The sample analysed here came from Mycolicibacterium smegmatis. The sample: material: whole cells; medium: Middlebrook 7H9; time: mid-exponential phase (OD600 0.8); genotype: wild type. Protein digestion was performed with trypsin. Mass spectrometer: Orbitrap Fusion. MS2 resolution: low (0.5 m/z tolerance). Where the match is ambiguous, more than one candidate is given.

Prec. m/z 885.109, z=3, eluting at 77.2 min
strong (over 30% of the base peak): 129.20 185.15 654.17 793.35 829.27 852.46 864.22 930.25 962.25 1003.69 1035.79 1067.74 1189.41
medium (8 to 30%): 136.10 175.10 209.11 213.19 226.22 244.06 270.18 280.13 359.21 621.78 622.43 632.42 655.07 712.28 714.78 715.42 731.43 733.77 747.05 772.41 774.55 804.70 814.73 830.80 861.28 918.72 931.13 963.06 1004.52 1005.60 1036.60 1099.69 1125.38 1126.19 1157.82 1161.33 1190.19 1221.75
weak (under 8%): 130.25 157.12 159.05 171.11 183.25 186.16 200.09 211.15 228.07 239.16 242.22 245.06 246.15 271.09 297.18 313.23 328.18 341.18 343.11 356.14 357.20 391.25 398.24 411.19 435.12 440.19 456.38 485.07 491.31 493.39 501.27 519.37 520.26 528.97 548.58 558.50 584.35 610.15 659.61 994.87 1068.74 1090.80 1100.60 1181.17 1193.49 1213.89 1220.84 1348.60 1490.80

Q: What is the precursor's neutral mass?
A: Applying (m/z − 1.00728) × 3 yields 2652.305 Da.

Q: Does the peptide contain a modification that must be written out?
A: Yes, oxidation on M18.

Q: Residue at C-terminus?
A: Arginine, written R.

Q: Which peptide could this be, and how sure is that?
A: VLGADKFSDLDADTAREM[Oxidation]LTEIAR - high, 99%

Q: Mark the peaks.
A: y1-18 = 157.12, y1 = 175.10, a2 = 185.15, b2 = 213.19, y2-18 = 228.07, a3 = 242.22, b3 = 270.18, a4 = 313.23, y3 = 359.21, b5 = 456.38, b6 = 584.35, y11^2+ = 654.17, b7 = 731.43, y13^2+ = 747.05, y14^2+ = 804.70, y22^3+ = 814.73, y15^2+ = 861.28, y16^2+ = 918.72, y17^2+ = 962.25, y18^2+ = 1035.79, y19^2+ = 1099.69, b11 = 1161.33

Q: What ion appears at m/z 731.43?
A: m/z 731.43 is identified as b7, representing the first 7 residues (VLGADKF), charge 1+.

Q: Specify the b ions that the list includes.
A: b2, b3, b5, b6, b7 and b11.

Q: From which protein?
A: Broad-specificity linear acyl-CoA dehydrogenase FadE5 (fadE5, Q3L887), residues 24 to 47.